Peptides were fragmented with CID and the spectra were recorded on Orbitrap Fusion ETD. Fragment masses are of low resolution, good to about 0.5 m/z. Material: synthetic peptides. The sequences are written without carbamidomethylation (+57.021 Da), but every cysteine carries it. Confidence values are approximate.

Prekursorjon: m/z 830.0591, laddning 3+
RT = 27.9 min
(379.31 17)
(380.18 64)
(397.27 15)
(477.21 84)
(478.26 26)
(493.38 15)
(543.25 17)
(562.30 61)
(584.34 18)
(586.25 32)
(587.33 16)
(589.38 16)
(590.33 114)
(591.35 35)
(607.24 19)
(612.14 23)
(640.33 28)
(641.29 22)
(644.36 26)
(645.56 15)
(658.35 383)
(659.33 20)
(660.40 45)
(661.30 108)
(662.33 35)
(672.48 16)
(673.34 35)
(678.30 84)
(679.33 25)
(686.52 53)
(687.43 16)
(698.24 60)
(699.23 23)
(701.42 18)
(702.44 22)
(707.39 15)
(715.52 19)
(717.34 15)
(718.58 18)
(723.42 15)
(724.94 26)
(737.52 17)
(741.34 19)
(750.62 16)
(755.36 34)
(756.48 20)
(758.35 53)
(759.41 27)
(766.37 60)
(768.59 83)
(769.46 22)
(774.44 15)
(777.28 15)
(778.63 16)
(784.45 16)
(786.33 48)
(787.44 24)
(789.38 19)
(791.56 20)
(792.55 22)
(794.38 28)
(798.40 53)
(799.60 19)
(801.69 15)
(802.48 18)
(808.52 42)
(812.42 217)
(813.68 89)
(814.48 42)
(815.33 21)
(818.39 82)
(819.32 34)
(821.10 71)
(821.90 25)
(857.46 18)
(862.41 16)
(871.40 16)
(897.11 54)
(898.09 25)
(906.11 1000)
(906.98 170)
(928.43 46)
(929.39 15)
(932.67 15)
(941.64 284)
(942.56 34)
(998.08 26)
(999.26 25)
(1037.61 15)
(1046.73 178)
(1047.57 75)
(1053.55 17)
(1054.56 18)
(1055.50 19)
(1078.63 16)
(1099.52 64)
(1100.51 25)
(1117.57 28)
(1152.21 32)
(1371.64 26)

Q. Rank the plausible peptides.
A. QGPNPLAPSPSAPSTSAGLGDCNHR
Certainty: 99%

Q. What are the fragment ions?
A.
477.21  b(5)-NH3+
478.26  b(5)-NH3+ M+1
586.25  y(4)+
587.33  y(4)+ M+1
590.33  b(6)-NH3+
591.35  b(6)-NH3+ M+1
660.40  b(7)-H2O+
661.30  b(7)-NH3+
662.33  b(7)-NH3+ M+1
678.30  b(7)+
679.33  b(7)+ M+1
686.52  y(13)++
768.59  y(23)+++
813.68  y(16)++
906.11  y(18)++
928.43  y(8)+
929.39  y(8)+ M+1
941.64  y(19)++
998.08  y(20)++
1046.73  y(21)++ or b(11)+
1117.57  b(12)+
1152.21  y(23)++
1371.64  y(13)+

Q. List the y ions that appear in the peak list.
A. y4, y8, y13, y16, y18, y19, y20 and y23.

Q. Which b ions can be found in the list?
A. b7 and b12.

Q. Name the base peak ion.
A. Ion: y(18)++. m/z: 906.11. Corresponds to the last 18 residues (PSPSAPSTSAGLGDCNHR), charge 2+.

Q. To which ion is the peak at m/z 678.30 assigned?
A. The annotation at m/z 678.30 is b(7)+, which stands for the first 7 residues (QGPNPLA), charge 1+.